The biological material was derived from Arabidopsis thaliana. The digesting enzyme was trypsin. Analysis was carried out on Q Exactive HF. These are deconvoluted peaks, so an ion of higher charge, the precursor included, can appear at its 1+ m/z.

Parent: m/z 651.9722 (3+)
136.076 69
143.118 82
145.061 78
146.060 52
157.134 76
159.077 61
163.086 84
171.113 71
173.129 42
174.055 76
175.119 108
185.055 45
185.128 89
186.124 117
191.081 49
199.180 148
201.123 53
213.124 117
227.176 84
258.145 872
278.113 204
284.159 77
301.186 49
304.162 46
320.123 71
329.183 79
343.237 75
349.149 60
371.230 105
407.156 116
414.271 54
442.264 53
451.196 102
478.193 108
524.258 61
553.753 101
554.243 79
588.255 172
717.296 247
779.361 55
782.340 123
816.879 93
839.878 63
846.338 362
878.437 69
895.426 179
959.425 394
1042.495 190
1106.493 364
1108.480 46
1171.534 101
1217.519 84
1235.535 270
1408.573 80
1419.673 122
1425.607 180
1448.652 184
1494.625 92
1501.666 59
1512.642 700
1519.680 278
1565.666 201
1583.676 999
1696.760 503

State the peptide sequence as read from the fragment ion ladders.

In neutral form, the 3+ precursor at m/z 651.9722 has a mass of 1952.895 Da.

The y ions, taken from the C-terminus, build up from water plus a proton (19.018):
y1 175.119: +156.101 = R
y2 304.162: +129.043 = E
y3 451.196: +147.034 = M(+15.99)
y4 588.255: +137.059 = H
y5 717.296: +129.041 = E
y6 846.338: +129.042 = E
y7 959.425: +113.087 = L/I
y8 1106.493: +147.068 = F
y9 1235.535: +129.042 = E
y10 1425.607: +190.072 = W(+3.99)
y11 1512.642: +87.035 = S
y12 1583.676: +71.034 = A
y13 1696.760: +113.084 = L/I
Last y ion to whole peptide (MH+): 257.14 = a gap (could be E + K, or R + T, in either order)

b ladder (N-terminus first), start = proton (1.007):
b2 145.061: +144.054 = a gap (could be G + S, in either order)
b3 258.145: +113.084 = L/I
b4 371.230: +113.085 = L/I
b5 442.264: +71.034 = A

Combined: <144.054>LLASW[Trp->Kynurenin]EFLEEHM[Oxidation]ER. These steps give only the mass of each gap. L is written for L/I.

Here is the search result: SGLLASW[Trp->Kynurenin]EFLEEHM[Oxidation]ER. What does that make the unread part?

SG accounts for the 144.054 gap (calc. 144.053).
Its calculated mass is 1952.894 Da, and the precursor gives 1952.895.

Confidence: fairly high, 90%
Fragment matches: 175.12 is y1, 304.16 is y2, 451.20 is y3, 588.26 is y4, 717.30 is y5, 846.34 is y6, 959.43 is y7, 1106.49 is y8, 553.75 is y8 2+, 1235.54 is y9, 1425.61 is y10, 1512.64 is y11, 1583.68 is y12, 1696.76 is y13, 145.06 is b2, 258.15 is b3, 371.23 is b4, 442.26 is b5, 524.26 is y4-CH4SO, 782.34 is y6-CH4SO, 895.43 is y7-CH4SO, 1042.50 is y8-CH4SO, 1171.53 is y9-CH4SO, 1217.52 is y9-H2O, 1408.57 is y10-NH3, 1448.65 is y11-CH4SO, 1494.63 is y11-H2O, 1519.68 is y12-CH4SO, 1565.67 is y12-H2O, 839.88 is y13-H2O 2+, 816.88 is b14-H2O 2+, 414.27 is a5, 143.12 is internal-GL-CO, 157.13 is internal-LA-CO, 159.08 is internal-AS, 171.11 is internal-GL, 185.13 is internal-LA, 199.18 is internal-LL-CO, 227.18 is internal-LL, 278.11 is internal-SW[Trp->Kynurenin], 320.12 is internal-W[Trp->Kynurenin]E, 349.15 is internal-ASW[Trp->Kynurenin], 407.16 is internal-SW[Trp->Kynurenin]E, 478.19 is internal-ASW[Trp->Kynurenin]E